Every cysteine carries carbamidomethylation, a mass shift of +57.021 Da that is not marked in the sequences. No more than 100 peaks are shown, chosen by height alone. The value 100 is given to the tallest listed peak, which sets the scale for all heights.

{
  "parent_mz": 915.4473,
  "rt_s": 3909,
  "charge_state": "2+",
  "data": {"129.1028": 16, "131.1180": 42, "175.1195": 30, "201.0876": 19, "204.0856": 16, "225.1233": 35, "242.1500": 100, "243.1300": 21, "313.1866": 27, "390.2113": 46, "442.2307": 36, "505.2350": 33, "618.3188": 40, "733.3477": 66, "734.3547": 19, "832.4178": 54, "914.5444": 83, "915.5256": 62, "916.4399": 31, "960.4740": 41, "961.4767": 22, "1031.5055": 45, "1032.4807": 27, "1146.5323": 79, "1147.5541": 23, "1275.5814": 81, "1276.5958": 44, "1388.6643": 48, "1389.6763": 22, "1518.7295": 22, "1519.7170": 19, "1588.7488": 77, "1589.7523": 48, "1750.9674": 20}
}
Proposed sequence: LQAELEDAQVDIDTNR, 99%
Mods: none | Elemental formula: C75H124N22O31 | Precursor mass error: -0.1 ppm | Matched intensity: 73% | Bond coverage: 13 of 15 | Neutral mass: 1828.880 Da | Residues whose order the peaks leave open: L1-Q2, T14-N15
Peak assignments:
175.1195 → y(1)+
390.2113 → y(3)+
505.2350 → y(4)+
618.3188 → y(5)+
733.3477 → y(6)+
832.4178 → y(7)+
960.4740 → y(8)+
1031.5055 → y(9)+
1146.5323 → y(10)+
1275.5814 → y(11)+
1388.6643 → y(12)+
1588.7488 → y(14)+
242.1500 → b(2)+
313.1866 → b(3)+
442.2307 → b(4)+
225.1233 → b(2)-NH3+
201.0876 → internal-AE
734.3547 → y(6)+ M+1
961.4767 → y(8)+ M+1
1276.5958 → y(11)+ M+1
1389.6763 → y(12)+ M+1
1589.7523 → y(14)+ M+1

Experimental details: For digestion, trypsin was used. The instrument used was Q Exactive HF.